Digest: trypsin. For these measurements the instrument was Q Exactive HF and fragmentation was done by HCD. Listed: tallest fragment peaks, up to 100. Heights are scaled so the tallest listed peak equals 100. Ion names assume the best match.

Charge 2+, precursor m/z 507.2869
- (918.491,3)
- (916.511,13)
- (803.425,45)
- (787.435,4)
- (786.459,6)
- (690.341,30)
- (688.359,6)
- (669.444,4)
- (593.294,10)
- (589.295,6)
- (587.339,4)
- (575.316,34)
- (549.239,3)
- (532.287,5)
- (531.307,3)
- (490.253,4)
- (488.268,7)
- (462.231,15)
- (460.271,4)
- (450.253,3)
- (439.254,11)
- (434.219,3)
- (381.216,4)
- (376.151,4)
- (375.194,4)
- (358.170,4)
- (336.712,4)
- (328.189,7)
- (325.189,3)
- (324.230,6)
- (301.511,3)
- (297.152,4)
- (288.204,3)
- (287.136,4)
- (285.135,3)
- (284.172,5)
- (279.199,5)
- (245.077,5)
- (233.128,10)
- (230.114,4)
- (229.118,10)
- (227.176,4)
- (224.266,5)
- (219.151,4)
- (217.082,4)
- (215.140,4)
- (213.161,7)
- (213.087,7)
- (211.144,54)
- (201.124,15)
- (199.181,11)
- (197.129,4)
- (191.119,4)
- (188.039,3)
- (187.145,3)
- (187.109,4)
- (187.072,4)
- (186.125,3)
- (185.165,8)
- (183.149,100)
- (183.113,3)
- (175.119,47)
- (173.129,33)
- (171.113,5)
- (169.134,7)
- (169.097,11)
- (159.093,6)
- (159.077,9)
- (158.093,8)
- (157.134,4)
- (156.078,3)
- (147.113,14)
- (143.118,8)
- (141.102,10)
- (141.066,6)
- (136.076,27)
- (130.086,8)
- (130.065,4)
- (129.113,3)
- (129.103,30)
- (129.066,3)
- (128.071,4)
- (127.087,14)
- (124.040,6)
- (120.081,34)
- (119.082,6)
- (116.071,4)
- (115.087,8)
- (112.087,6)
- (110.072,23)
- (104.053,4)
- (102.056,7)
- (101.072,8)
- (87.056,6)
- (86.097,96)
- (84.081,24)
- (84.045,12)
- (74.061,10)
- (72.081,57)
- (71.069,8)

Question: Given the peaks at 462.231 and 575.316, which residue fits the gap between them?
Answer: It works out to 113.085, which fits leucine or isoleucine (L/I) (residue mass 113.084).

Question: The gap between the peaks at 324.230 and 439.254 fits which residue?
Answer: The spacing of 115.024 matches aspartate (D), whose residue mass is 115.027.

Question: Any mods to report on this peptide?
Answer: The answer is no.

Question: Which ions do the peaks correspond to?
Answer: 175.119 (y1) | 462.231 (y4) | 575.316 (y5) | 690.341 (y6) | 803.425 (y7) | 916.511 (y8) | 211.144 (b2) | 324.230 (b3) | 439.254 (b4) | 158.093 (y1-17) | 287.136 (y2-17) | 358.170 (y3-17) | 183.149 (a2) | 141.066 (SA-18 internal) | 159.077 (SA internal) | 173.129 (IS-28 internal) | 183.113 (IS-18 internal) | 199.181 (LL-28 internal) | 201.124 (IS internal) | 227.176 (LL internal) | 229.118 (LD internal) | 84.045 (imm. E-18) | 86.097 (imm. L/I) | 102.056 (imm. E) | 112.087 (imm. R-17) | 129.113 (imm. R)

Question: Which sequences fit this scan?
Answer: PLLDISAER (prob. 99%)

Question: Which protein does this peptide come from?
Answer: Fructose-bisphosphate aldolase (fbaA, A0ABY6I8X1), residues 108 to 116.